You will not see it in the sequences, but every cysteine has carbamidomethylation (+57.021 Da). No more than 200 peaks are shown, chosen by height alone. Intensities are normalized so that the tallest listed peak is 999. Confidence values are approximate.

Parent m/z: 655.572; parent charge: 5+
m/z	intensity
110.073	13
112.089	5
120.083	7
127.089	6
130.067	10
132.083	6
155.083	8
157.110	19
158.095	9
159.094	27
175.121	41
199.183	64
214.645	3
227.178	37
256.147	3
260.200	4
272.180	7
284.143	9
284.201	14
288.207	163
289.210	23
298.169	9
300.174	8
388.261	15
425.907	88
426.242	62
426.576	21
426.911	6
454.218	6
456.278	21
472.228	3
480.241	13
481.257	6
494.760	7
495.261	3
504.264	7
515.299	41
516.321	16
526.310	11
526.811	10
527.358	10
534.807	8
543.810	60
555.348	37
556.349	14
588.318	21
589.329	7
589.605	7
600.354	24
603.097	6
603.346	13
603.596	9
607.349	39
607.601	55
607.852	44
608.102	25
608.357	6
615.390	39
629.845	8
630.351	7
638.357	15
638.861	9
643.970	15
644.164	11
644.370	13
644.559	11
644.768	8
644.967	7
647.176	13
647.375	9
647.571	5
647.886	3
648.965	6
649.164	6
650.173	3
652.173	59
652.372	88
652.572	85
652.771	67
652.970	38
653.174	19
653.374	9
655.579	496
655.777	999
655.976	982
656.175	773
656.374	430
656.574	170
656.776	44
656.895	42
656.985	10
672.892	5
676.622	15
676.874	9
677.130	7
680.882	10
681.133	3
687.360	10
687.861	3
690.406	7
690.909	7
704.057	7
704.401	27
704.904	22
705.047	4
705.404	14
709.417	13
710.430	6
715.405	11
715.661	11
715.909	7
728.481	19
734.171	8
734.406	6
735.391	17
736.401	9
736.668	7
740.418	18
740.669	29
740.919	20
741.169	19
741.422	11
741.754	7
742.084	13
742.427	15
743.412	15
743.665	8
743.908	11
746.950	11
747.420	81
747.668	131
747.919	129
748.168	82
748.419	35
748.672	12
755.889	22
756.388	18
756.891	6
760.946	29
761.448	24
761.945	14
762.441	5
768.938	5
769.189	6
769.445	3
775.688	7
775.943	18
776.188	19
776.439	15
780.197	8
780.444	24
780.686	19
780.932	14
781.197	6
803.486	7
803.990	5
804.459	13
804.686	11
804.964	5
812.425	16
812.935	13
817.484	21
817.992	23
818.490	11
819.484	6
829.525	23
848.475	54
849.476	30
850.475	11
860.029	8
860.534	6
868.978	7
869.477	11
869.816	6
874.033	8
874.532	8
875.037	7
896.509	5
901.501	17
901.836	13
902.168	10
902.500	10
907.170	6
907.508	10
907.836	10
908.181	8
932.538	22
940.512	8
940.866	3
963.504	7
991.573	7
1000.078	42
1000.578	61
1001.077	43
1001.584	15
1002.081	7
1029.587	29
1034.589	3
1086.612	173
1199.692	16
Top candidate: RWLVPGWRLGWILIHDRRDIFGNEIR
P(correct): 0.99
Mods: none
Explained intensity: 63%
Bond coverage: 16 of 25
Stretches of unproven order: R1-L3, P5-G6, W7-R8, G10-W11, H15-D16, G22-E24
Marked peaks: 110.073: imm(H); 112.089: imm(R-NH3); 120.083: imm(F); 157.110: y1-H2O; 158.095: y1-NH3; 159.094: imm(W); 175.121: y1; 288.207: y2; 289.210: y2 isotope; 425.907: y10^3; 426.242: y10^3 isotope; 426.576: y10^3 2nd isotope; 426.911: y10^3 3rd isotope; 456.278: b3; 526.310: b8^2; 526.811: b8^2 isotope; 555.348: b4; 556.349: b4 isotope; 588.318: y5; 629.845: y10-NH3^2; 630.351: y10-NH3^2 isotope; 638.357: y10^2; 638.861: y10^2 isotope; 652.173: parent-NH3^5; 652.372: parent-NH3^5 isotope; 652.572: parent-NH3^5 2nd isotope; 652.771: parent-NH3^5 3rd isotope; 655.579: parent^5; 655.777: parent^5 isotope; 655.976: parent^5 2nd isotope; 656.175: parent^5 3rd isotope; 687.360: y11-NH3^2; 687.861: y11-NH3^2 isotope; 704.057: y17^3; 704.401: b11^2; 704.904: b11^2 isotope; 705.404: b11^2 2nd isotope; 709.417: b6; 735.391: y6; 736.401: y6 isotope; 755.889: y12-NH3^2; 756.388: y12-NH3^2 isotope; 756.891: y12-NH3^2 2nd isotope; 760.946: b12^2; 761.448: b12^2 isotope; 761.945: b12^2 2nd isotope; 762.441: b12^2 3rd isotope; 812.425: y13-NH3^2; 817.484: b13^2; 817.992: b13^2 isotope; 818.490: b13^2 2nd isotope; 848.475: y7; 849.476: y7 isotope; 850.475: y7 2nd isotope; 868.978: y14-NH3^2; 869.477: y14-NH3^2 isotope; 874.033: b14^2; 874.532: b14^2 isotope; 875.037: b14^2 2nd isotope; 907.170: y22^3; 907.508: y22^3 isotope; 907.836: y22^3 2nd isotope; 963.504: y8; 991.573: b16-NH3^2; 1000.078: b16^2; 1000.578: b16^2 isotope; 1001.077: b16^2 2nd isotope; 1001.584: b16^2 3rd isotope; 1034.589: b8-NH3

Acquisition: organism=Homo sapiens. The peptides come from proteins digested with trypsin. These are HCD spectra.